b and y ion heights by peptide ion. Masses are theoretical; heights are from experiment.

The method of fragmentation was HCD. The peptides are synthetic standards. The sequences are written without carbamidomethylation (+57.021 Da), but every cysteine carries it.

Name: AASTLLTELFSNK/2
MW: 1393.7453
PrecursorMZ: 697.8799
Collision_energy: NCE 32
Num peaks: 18
143.081 39 b2
147.113 10 y1
230.114 11 b3
261.156 18 y2
331.161 13 b4
348.188 40 y3
444.245 13 b5
495.256 40 y4
557.329 2 b6
608.340 28 y5
737.383 29 y6
787.420 4 b8
838.430 92 y7
951.515 100 y8
1047.572 3 b10
1064.599 30 y9
1165.646 12 y10
1252.678 15 y11

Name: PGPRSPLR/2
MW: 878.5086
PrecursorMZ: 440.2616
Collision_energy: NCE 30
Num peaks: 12
155.081 14 b2
175.119 100 y1
296.664 3 b6^2
353.206 5 b7^2
363.224 9 y6^2
385.256 6 y3
391.735 11 y7^2
408.235 9 b4
472.288 15 y4
495.267 5 b5
592.320 2 b6
705.404 58 b7

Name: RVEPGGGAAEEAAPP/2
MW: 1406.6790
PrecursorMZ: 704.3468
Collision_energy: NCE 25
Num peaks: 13
116.071 2 y1
213.123 100 y2
284.160 2 y3
385.219 3 b3
462.730 1 b10^2
527.252 7 b11^2
562.770 9 b12^2
598.289 10 b13^2
646.815 4 b14^2
795.411 1 b9
1053.496 1 b11
1124.533 3 b12
1195.570 85 b13

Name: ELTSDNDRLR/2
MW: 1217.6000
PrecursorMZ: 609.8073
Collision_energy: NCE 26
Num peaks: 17
175.119 28 y1
243.134 15 b2
288.203 9 y2
337.191 100 y5^2
344.182 7 b3
394.704 8 y6^2
438.220 11 y7^2
444.304 75 y3
488.744 30 y8^2
545.286 71 y9^2
546.241 13 b5
673.374 36 y5
775.310 28 b7
875.433 6 y7
931.412 6 b8
976.481 8 y8
1044.496 22 b9